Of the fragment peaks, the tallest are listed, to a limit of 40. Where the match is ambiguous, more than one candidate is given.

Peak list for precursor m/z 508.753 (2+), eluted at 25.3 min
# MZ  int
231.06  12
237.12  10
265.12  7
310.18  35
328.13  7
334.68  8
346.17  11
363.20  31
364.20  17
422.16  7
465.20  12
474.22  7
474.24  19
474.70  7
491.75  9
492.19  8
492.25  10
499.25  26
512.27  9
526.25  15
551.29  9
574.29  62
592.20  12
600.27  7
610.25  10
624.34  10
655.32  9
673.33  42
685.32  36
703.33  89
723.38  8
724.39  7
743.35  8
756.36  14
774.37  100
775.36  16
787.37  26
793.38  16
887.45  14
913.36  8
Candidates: {"ELAETYYK": "99%"}
PTMs: none
Bonds covered: 5 of 7
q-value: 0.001
Neutral mass: 1015.491 Da
Interpreted peaks: 310.18 is y2 +YK | 574.29 is y4 +TY | 703.33 is y5 +E | 774.37 is y6 +A | 887.45 is y7 +L | 685.32 is y5-H2O | 756.36 is y6-H2O | 526.25 is b5-H2O | 465.20 is int(AETY)

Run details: Species sampled: Flavobacterium johnsoniae. The sample: medium: CYE medium. Protease for the digest: trypsin. Spectra were acquired on timsTOF Pro.